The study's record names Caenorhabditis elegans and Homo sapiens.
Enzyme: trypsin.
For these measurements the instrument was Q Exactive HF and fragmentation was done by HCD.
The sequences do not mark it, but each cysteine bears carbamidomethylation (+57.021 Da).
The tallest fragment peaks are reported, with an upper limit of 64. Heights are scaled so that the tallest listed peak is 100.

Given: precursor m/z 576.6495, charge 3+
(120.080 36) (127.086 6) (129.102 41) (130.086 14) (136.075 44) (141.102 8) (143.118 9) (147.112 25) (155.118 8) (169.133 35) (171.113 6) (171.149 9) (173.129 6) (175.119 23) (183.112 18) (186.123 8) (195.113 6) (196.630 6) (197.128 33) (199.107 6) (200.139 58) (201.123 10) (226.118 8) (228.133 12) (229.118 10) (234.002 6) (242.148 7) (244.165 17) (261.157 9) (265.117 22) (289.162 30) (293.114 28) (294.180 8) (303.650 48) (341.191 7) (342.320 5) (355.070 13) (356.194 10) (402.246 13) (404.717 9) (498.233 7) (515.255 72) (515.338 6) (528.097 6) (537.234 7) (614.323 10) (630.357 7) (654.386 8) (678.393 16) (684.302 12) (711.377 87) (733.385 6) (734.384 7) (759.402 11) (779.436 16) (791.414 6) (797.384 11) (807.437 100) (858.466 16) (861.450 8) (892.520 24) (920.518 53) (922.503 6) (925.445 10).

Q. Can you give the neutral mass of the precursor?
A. (m/z − 1.00728) × 3 = 1726.927 Da.

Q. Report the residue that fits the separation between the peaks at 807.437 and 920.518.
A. With a residue mass of 113.084, leucine or isoleucine (L/I) matches the gap of 113.081.

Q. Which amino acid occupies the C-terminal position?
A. Residue: arginine (R).

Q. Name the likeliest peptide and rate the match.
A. PVVRPEEIPPVPENR (very strong, 99%)

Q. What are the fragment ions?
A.
y1 175.119
y2 289.162
y4 515.255
y5 614.323
y6 711.377
y6^2+ 356.194
y7^2+ 404.717
b2 197.128
b6 678.393
b7 807.437
b8 920.518
y4-NH3 498.233
y7-NH3 791.414
a2 169.133
a7 779.436
a8 892.520
internal PP 195.113
internal PPV 294.180

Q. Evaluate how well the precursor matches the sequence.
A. Theoretical m/z = 576.6528, thus error = -5.8 ppm.

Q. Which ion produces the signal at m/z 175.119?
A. The peak at m/z 175.119 belongs to y1, i.e. the last residue (R), charge 1+.

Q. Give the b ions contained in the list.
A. b2, b6, b7 and b8.